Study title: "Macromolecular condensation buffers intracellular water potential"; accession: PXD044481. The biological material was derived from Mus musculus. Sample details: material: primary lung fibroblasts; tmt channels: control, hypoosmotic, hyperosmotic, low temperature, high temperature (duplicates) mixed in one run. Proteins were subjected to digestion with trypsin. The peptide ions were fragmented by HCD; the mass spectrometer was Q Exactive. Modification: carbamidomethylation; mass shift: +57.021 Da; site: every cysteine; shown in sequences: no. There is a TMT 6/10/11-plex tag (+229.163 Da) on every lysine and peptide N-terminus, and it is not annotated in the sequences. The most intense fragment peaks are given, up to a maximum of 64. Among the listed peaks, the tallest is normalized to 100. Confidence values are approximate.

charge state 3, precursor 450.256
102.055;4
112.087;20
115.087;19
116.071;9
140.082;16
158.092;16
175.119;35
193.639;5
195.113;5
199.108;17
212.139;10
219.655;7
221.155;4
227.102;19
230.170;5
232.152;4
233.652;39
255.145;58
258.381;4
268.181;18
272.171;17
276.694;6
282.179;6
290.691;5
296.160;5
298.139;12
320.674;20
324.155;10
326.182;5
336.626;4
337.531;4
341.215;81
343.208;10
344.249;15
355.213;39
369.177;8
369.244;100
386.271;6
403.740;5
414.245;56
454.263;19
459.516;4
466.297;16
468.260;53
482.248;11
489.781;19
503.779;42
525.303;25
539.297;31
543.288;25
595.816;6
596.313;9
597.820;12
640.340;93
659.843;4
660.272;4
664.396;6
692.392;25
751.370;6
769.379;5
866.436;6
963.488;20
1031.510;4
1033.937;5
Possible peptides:
* RPPEPEAAPR | confident, 99%
Mods: only the fixed ones; Cleavages seen: 9 of 9; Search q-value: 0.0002; From protein: Fibulin-2 (Fbln2, P37889); Protein positions: 556-565; Protein's organism: Mus musculus; Observed mass: 1347.746 Da
What each peak is:
m/z 175.119: y1
m/z 272.171: y2
m/z 343.208: y3
m/z 414.245: y4
m/z 543.288: y5
m/z 640.340: y6
m/z 320.674: y6++
m/z 769.379: y7
m/z 866.436: y8
m/z 963.488: y9
m/z 482.248: y9++
m/z 386.271: b1
m/z 193.639: b1++
m/z 290.691: b3++
m/z 355.213: b4++
m/z 403.740: b5++
m/z 468.260: b6++
m/z 503.779: b7++
m/z 539.297: b8++
m/z 158.092: y1-NH3
m/z 255.145: y2-NH3
m/z 326.182: y3-NH3
m/z 751.370: y7-H2O
m/z 466.297: b2-NH3
m/z 233.652: b2-NH3++
m/z 282.179: b3-NH3++
m/z 692.392: b4-NH3
m/z 195.113: internal PP
m/z 199.108: internal PE-CO
m/z 227.102: internal PE
m/z 298.139: internal PEA
m/z 324.155: internal PPE
m/z 369.177: internal PEAA
m/z 102.055: immonium E
m/z 112.087: immonium R-NH3
m/z 230.170: tag ion